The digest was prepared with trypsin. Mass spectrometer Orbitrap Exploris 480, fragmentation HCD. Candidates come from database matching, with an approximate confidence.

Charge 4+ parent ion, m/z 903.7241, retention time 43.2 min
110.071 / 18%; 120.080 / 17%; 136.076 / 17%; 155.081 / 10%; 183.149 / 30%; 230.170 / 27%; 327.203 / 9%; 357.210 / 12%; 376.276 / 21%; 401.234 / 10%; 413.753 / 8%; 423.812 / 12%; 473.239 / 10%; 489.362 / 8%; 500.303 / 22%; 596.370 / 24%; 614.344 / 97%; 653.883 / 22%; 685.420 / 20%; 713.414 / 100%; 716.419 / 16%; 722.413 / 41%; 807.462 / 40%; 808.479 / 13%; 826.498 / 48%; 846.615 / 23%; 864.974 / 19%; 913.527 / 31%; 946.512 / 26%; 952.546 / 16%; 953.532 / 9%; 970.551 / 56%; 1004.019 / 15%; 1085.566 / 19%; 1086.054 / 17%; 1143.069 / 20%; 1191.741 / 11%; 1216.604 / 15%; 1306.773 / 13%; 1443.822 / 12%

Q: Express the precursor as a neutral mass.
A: 3610.867 Da, found by subtracting 1.00728 from the m/z and multiplying the difference by 4.

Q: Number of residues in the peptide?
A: 26 residues long.

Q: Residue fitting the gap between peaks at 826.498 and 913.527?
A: A difference of 87.029 is observed; it matches serine (S), residue mass 87.032.

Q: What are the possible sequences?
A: (tmt)-NGVNVISGPIFDYDYDGLHDTEDK(tmt)IK(tmt)
Posterior probability: 0.99

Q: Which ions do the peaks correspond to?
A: 376.28 (y1); 489.36 (y2); 846.62 (y3); 423.81 (y3²⁺); 1191.74 (y6); 596.37 (y6²⁺); 1306.77 (y7); 653.88 (y7²⁺); 1443.82 (y8); 722.41 (y8²⁺); 807.46 (y10²⁺); 864.97 (y11²⁺); 946.51 (y12²⁺); 1004.02 (y13²⁺); 1085.57 (y14²⁺); 1143.07 (y15²⁺); 1216.60 (y16²⁺); 401.23 (b2); 500.30 (b3); 614.34 (b4); 713.41 (b5); 826.50 (b6); 913.53 (b7); 970.55 (b8); 808.48 (b6-H2O); 952.55 (b8-H2O); 953.53 (b8-NH3); 685.42 (a5); 155.08 (int GP); 327.20 (int NVI); 473.24 (int PIFD); 110.07 (H immonium); 120.08 (F immonium); 136.08 (Y immonium); 230.17 (intact tag)

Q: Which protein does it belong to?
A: Autotaxin (ENPP2, Q13822), residues 729 to 754.